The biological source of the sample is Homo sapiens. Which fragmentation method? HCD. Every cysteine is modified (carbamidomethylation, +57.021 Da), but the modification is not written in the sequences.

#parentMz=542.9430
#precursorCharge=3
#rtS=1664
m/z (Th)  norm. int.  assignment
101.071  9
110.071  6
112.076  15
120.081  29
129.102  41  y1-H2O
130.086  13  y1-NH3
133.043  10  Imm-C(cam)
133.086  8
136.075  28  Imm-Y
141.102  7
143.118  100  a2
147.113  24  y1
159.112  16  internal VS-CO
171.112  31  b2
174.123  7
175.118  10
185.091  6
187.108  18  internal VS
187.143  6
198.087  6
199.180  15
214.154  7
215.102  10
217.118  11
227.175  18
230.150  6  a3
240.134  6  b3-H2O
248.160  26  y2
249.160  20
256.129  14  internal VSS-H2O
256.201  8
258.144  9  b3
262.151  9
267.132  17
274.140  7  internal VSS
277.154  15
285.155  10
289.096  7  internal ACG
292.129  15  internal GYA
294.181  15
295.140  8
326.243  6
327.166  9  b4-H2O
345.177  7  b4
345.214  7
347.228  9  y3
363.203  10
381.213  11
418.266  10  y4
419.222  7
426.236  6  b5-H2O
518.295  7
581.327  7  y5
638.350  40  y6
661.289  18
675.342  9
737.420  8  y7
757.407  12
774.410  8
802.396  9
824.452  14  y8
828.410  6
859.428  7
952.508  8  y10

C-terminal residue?
The residue is lysine (K).

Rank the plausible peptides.
AVSSVACGASVGYAVTK
Match confidence: very strong

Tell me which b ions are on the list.
b2, b3 and b4.

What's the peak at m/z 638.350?
The ion observed at m/z 638.350 is y6. It represents the last 6 residues (GYAVTK), charge 1+.

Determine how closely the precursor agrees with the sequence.
The calculated m/z comes out at 542.9434, for an error of -0.7 ppm.